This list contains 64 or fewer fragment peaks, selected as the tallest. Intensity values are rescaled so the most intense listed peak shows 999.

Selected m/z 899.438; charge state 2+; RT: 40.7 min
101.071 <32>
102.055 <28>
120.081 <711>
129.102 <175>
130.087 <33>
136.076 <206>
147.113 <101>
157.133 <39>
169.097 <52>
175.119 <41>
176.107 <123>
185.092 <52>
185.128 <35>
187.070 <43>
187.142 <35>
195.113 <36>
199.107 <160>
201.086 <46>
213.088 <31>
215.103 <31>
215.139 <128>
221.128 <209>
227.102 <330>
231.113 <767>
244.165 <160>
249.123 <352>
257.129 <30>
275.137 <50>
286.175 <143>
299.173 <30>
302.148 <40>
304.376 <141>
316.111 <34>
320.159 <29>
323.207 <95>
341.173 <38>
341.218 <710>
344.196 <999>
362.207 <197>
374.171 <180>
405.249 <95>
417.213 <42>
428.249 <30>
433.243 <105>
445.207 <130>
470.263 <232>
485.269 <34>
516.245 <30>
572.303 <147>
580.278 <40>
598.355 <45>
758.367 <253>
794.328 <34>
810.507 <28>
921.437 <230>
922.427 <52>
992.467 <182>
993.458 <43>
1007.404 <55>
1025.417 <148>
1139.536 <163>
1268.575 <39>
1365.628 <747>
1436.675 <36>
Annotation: 147.113 = y1; 244.165 = y2; 341.218 = y3; 428.249 = y4; 485.269 = y5; 572.303 = y6; 758.367 = y8; 921.437 = y9; 992.467 = y10; 1139.536 = y11; 1268.575 = y12; 1365.628 = y13; 1436.675 = y14; 249.123 = b2; 362.207 = b3; 433.243 = b4; 129.102 = y1-H2O; 130.087 = y1-NH3; 323.207 = y3-H2O; 231.113 = b2-H2O; 344.196 = b3-H2O; 221.128 = a2; 405.249 = a4; 157.133 = LA-CO internal; 169.097 = AP internal; 185.092 = SP internal; 185.128 = LA internal; 187.070 = GE internal; 187.142 = TL-CO internal; 195.113 = PP internal; 199.107 = PE-CO internal; 215.139 = TL internal; 227.102 = PE internal; 286.175 = TLA internal; 374.171 = PEF internal; 445.207 = APEF internal; 102.055 = immonium E; 120.081 = immonium F; 136.076 = immonium Y
Putative peptide: FTLAPEFAYGESGSPPK
Est. probability: 0.99
PTMs: none; Calculated monoisotopic mass: 1796.8621 Da; Explained intensity: 85%; Cleavages seen: 14 of 16; Measured neutral mass: 1796.861 Da

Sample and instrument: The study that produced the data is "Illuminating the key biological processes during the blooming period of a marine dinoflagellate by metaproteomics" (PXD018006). This one is from Prorocentrum donghaiense. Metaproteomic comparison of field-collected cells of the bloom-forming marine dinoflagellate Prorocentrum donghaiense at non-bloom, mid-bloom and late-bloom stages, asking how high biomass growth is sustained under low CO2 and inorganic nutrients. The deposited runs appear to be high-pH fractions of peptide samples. Experimental condition: material: cells (field phytoplankton); setting: coastal sea, dinoflagellate bloom area; extract: tryptic peptides, high-pH reversed-phase fraction. Digestion protease: trypsin. Which instrument and fragmentation? Q Exactive HF and HCD.